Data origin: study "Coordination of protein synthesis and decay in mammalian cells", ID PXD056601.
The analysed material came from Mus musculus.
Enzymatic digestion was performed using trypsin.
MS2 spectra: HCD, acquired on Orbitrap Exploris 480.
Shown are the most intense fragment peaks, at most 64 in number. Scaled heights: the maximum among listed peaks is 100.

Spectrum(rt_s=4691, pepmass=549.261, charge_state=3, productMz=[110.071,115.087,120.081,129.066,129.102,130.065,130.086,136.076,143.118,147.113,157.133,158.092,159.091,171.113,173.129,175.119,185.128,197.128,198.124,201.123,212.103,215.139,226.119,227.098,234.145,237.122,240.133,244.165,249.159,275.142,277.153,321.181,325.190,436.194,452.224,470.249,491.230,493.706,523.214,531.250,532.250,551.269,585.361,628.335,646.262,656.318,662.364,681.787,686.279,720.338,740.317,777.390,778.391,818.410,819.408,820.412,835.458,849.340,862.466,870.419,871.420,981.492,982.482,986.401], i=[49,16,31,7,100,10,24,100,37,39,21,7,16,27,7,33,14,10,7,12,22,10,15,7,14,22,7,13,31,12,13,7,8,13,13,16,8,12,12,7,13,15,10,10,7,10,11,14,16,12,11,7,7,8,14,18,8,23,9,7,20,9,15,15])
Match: VALAGTFHYYSC(cam)EK, high, 99%
PTMs: carbamidomethylation on C12; Molecular formula: C75H108N18O22S; Explained intensity: 46%; Bonds covered: 9 of 13; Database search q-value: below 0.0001; Protein match: Sterol-4-alpha-carboxylate 3-dehydrogenase, decarboxylating (Nsdhl, Q9R1J0); Residues: 318-331; Organism: Mus musculus; Observed mass: 1644.761 Da; Residues the ladder does not order: V1-A2, G5-F7, C12-E13
Annotation: y1 = 147.113; y3 = 436.194; y4 = 523.214; y5 = 686.279; y6 = 849.340; y7 = 986.401; y7++ = 493.706; y10++ = 646.262; y11++ = 681.787; b2 = 171.113; y1-H2O = 129.102; y1-NH3 = 130.086; a2 = 143.118; immonium H = 110.071; immonium F = 120.081; immonium Y = 136.076